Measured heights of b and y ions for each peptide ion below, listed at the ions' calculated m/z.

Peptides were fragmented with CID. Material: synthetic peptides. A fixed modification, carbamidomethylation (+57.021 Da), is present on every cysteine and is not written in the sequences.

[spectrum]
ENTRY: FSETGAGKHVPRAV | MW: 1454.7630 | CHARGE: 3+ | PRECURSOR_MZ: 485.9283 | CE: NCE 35
mz,Relative,Ion
173.12,1,y3 2+
189.12,1,y2
221.64,1,y4 2+
235.11,13,b2
271.18,2,y5 2+
339.71,12,y6 2+
345.22,1,y3
364.15,2,b3
389.69,1,b8 2+
403.75,1,y7 2+
432.26,3,y8 2+
442.28,50,y4
458.22,9,b9 2+
465.20,4,b4
467.78,6,y9 2+
496.29,17,y10 2+
507.75,30,b10 2+
522.22,1,b5
541.35,9,y5
546.82,33,y11 2+
556.28,1,b11 2+
593.26,2,b6
611.34,75,y12 2+
634.33,1,b12 2+
654.85,100,y13 2+
669.85,1,b13 2+
678.40,8,y6
778.37,2,b8
806.50,1,y7
863.52,1,y8
915.43,1,b9
1014.50,1,b10
1092.63,1,y11

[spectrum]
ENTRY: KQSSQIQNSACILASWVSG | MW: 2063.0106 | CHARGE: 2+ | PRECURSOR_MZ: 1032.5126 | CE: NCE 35
mz,Relative,Ion
344.19,3,b3
431.22,5,b4
448.22,9,y4
501.25,3,b9 2+
535.25,11,y5
559.28,11,b5
606.29,14,y6
672.37,49,b6
673.33,13,b12 2+
719.37,22,y7
729.87,13,b13 2+
765.39,11,b14 2+
800.43,60,b7
808.91,21,b15 2+
832.46,13,y8
901.95,47,b16 2+
914.47,39,b8
951.48,90,b17 2+
992.49,26,y9
995.00,100,b18 2+
1001.50,40,b9
1063.52,5,y10
1072.54,43,b10
1150.56,6,y11
1232.57,26,b11
1264.60,16,y12
1345.65,75,b12
1392.66,25,y13
1458.74,84,b13
1505.74,9,y14
1529.77,79,b14
1616.81,41,b15
1633.80,4,y15
1720.83,3,y16
1802.89,2,b16
1807.86,3,y17
1935.92,1,y18

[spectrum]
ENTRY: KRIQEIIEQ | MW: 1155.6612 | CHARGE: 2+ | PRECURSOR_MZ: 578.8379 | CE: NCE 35
mz,Relative,Ion
276.12,13,y2
285.20,4,b2
328.20,1,b5 2+
384.74,7,b6 2+
389.20,8,y3
398.29,3,b3
441.28,12,b7 2+
502.29,3,y4
505.80,68,b8 2+
514.79,9,y8 2+
526.35,12,b4
631.33,2,y5
655.39,15,b5
759.39,1,y6
768.47,44,b6
872.47,2,y7
881.56,100,b7
1010.60,60,b8
1028.57,4,y8

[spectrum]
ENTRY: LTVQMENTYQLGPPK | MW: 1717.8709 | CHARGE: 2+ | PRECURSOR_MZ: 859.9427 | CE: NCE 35
mz,Relative,Ion
244.17,3,y2
314.21,1,b3
341.22,100,y3
398.24,91,y4
442.27,16,b4
452.25,1,y8 2+
509.27,2,y9 2+
511.32,61,y5
573.31,15,b5
639.31,41,y11 2+
639.38,41,y6
702.35,19,b6
703.34,38,y12 2+
752.88,56,y13 2+
802.45,46,y7
803.40,26,y14 2+
816.39,16,b7
903.49,29,y8
917.44,16,b8
1017.54,56,y9
1080.50,13,b9
1146.58,70,y10
1208.56,32,b10
1277.62,64,y11
1321.65,49,b11
1378.67,79,b12
1405.68,14,y12
1475.72,1,b13
1504.75,2,y13
1572.77,1,b14
1605.79,1,y14

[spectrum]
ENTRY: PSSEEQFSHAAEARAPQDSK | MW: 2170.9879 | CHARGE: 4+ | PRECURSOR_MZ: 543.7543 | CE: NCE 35
mz,Relative,Ion
175.09,1,y3 2+
185.09,10,b2
234.14,84,y2
239.12,1,y4 2+
272.12,3,b3
291.49,1,y8 3+
323.16,1,y6 2+
349.17,2,y3
401.17,7,b4
401.21,7,y7 2+
427.55,17,y12 3+
436.73,100,y8 2+
456.56,4,y13 3+
477.23,5,y4
501.25,13,y9 2+
505.58,7,y14 3+
509.90,3,b14 3+
515.22,22,b9 2+
530.21,14,b5
533.58,3,b15 3+
536.77,19,y10 2+
550.74,7,b10 2+
565.93,1,b16 3+
572.29,31,y11 2+
574.28,5,y5
586.25,16,b11 2+
591.28,14,y16 3+
608.62,8,b17 3+
634.30,10,y17 3+
640.82,29,y12 2+
645.32,6,y6
650.78,56,b12 2+
658.27,19,b6
675.97,10,b19 3+
684.34,29,y13 2+
686.29,23,b13 2+
757.87,23,y14 2+
764.34,3,b14 2+
801.42,1,y7
805.34,4,b7
821.90,12,y15 2+
848.39,1,b16 2+
892.37,4,b8
912.42,8,b17 2+
969.93,1,b18 2+
1001.50,1,y9
1013.45,1,b19 2+
1029.43,1,b9
1072.54,1,y10
1100.46,1,b10
1143.58,1,y11
1171.50,1,b11
1280.63,1,y12
1300.54,1,b12

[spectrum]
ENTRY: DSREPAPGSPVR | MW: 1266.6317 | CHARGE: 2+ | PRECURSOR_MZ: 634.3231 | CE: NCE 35
mz,Relative,Ion
203.07,1,b2
274.19,1,y2
306.68,1,y6 2+
342.20,1,y7 2+
359.17,1,b3
371.24,1,y3
377.18,1,b7 2+
390.72,1,y8 2+
405.69,1,b8 2+
449.21,1,b9 2+
455.24,1,y9 2+
458.27,1,y4
488.21,3,b4
497.73,1,b10 2+
515.29,1,y5
533.29,1,y10 2+
547.27,1,b11 2+
576.81,100,y11 2+
585.26,1,b5
612.35,5,y6
656.30,2,b6
683.38,1,y7
753.35,1,b7
780.44,13,y8
810.37,1,b8
897.41,2,b9
909.48,4,y9
994.46,1,b10
1065.58,1,y10
1093.53,2,b11
1152.61,1,y11

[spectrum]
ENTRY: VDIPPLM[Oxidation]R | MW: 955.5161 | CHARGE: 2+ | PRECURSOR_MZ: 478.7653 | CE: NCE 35
mz,Relative,Ion
175.12,1,y1
215.10,4,b2
266.65,1,y4 2+
315.18,73,y5 2+
322.15,1,y2
328.19,23,b3
371.72,36,y6 2+
425.24,3,b4
429.23,1,y7 2+
435.24,1,y3
522.29,1,b5
532.29,10,y4
629.34,100,y5
635.38,1,b6
742.43,6,y6
782.41,1,b7
857.45,1,y7

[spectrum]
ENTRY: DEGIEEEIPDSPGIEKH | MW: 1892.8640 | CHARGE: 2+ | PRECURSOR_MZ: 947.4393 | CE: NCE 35
mz,Relative,Ion
284.17,1,y2
302.10,3,b3
413.21,3,y3
415.18,2,b4
490.25,1,y9 2+
526.30,4,y4
544.22,3,b5
546.79,1,y10 2+
583.32,2,y5
611.31,1,y11 2+
673.27,4,b6
675.83,1,y12 2+
680.37,13,y6
740.35,5,y13 2+
767.40,33,y7
802.31,18,b7
825.40,17,y15 2+
882.43,4,y8
889.93,10,y16 2+
915.39,28,b8
979.48,100,y9
1012.45,1,b9
1092.57,15,y10
1127.47,4,b10
1214.51,4,b11
1221.61,7,y11
1311.56,1,b12
1350.65,7,y12
1368.58,1,b13
1479.70,5,y13
1481.66,2,b14
1592.78,1,y14
1610.71,1,b15
1649.80,1,y15
1738.80,1,b16

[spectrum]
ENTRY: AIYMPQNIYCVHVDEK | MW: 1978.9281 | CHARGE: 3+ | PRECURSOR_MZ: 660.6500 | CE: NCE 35
mz,Relative,Ion
185.13,1,b2
196.09,1,y3 2+
276.16,2,y2
314.16,1,y5 2+
348.19,10,b3
391.18,1,y3
443.71,1,y7 2+
479.23,4,b4
490.25,1,y4
525.24,1,y8 2+
576.29,1,b5
581.78,1,y9 2+
627.31,1,y5
638.80,2,y10 2+
702.83,1,y11 2+
704.34,1,b6
726.38,1,y6
745.85,1,b12 2+
751.36,76,y12 2+
795.38,1,b13 2+
816.88,22,y13 2+
852.90,4,b14 2+
886.41,1,y7
898.41,100,y14 2+
917.42,1,b15 2+
931.47,1,b8
1049.47,1,y8
1094.53,1,b9
1162.56,1,y9
1254.56,1,b10
1276.60,1,y10
1353.63,1,b11
1490.69,1,b12
1501.71,1,y12

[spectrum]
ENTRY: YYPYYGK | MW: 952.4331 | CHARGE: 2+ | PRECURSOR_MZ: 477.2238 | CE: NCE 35
mz,Relative,Ion
147.11,1,y1
204.13,1,y2
314.16,4,y5 2+
327.13,45,b2
367.20,1,y3
395.69,1,y6 2+
424.19,1,b3
530.26,1,y4
587.25,1,b4
627.31,100,y5
750.31,1,b5
790.38,1,y6
807.33,1,b6

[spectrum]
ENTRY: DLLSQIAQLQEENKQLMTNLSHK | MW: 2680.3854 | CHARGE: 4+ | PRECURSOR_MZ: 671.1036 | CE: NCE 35
mz,Relative,Ion
200.12,1,y5 3+
229.12,61,b2
277.48,1,y7 3+
284.17,1,y2
299.67,1,y5 2+
315.17,1,y8 3+
342.20,31,b3
350.19,1,y6 2+
371.20,3,y3
415.71,2,y7 2+
429.23,10,b4
438.57,1,y11 3+
472.26,1,y8 2+
481.59,1,y12 3+
484.29,2,y4
524.60,2,y13 3+
536.28,2,y9 2+
557.29,6,b5
567.29,4,y14 3+
598.33,3,y5
600.33,2,y10 2+
647.67,15,y16 3+
657.35,7,y11 2+
671.35,1,y17 3+
699.38,9,y6
721.87,3,y12 2+
741.41,3,b7
751.73,100,y19 3+
786.40,12,y13 2+
830.42,9,y7
845.77,1,b22 3+
850.43,10,y14 2+
856.13,3,y22 3+
869.47,1,b8
869.95,1,b15 2+
906.97,17,y15 2+
926.49,3,b16 2+
943.50,3,y8
971.00,3,y16 2+
982.56,1,b9
992.01,1,b17 2+
1006.52,7,y17 2+
1042.54,1,b18 2+
1063.06,5,y18 2+
1071.56,1,y9
1099.56,1,b19 2+
1110.62,1,b10
1156.10,1,b20 2+
1199.62,1,b21 2+
1199.66,1,y10
1313.70,1,y11
1482.74,1,b13

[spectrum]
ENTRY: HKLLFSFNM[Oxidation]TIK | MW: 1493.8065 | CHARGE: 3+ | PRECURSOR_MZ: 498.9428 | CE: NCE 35
mz,Relative,Ion
147.11,4,y1
181.13,1,y3 2+
190.13,1,b3 2+
246.67,3,b4 2+
260.20,6,y2
266.16,4,b2
311.67,10,y5 2+
320.20,49,b5 2+
361.24,10,y3
363.72,10,b6 2+
379.25,9,b3
385.20,32,y6 2+
428.72,63,y7 2+
437.25,24,b7 2+
492.33,18,b4
494.27,3,b8 2+
502.25,1,y8 2+
508.28,16,y4
567.79,6,b9 2+
615.33,3,y10 2+
618.32,14,b10 2+
622.32,100,y5
639.40,34,b5
674.86,34,b11 2+
679.38,7,y11 2+
726.43,18,b6
769.39,60,y6
856.42,65,y7
873.50,3,b7
987.54,1,b8
1003.49,3,y8
1116.58,1,y9

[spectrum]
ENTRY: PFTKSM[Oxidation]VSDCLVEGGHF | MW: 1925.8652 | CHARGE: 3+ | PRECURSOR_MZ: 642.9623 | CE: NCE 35
mz,Relative,Ion
245.13,19,b2
281.16,1,b5 2+
303.15,19,y2
323.15,12,y6 2+
346.18,18,b3
354.67,3,b6 2+
360.17,11,y3
379.70,10,y7 2+
404.21,8,b7 2+
417.19,56,y4
447.72,12,b8 2+
459.71,16,y8 2+
474.27,19,b4
505.24,42,b9 2+
517.22,10,y9 2+
546.23,100,y5
560.74,16,y10 2+
561.30,30,b5
585.25,53,b10 2+
610.27,53,y11 2+
645.30,6,y6
691.33,44,b12 2+
708.34,11,b6
727.31,8,y13 2+
755.85,83,b13 2+
758.38,37,y7
784.36,10,b14 2+
791.36,58,y14 2+
807.41,24,b7
812.87,7,b15 2+
881.40,8,b16 2+
894.44,13,b8
918.41,51,y8
1009.47,16,b9
1033.44,19,y9
1120.47,8,y10
1169.50,6,b10
1282.58,4,b11
1381.65,1,b12
1453.61,1,y13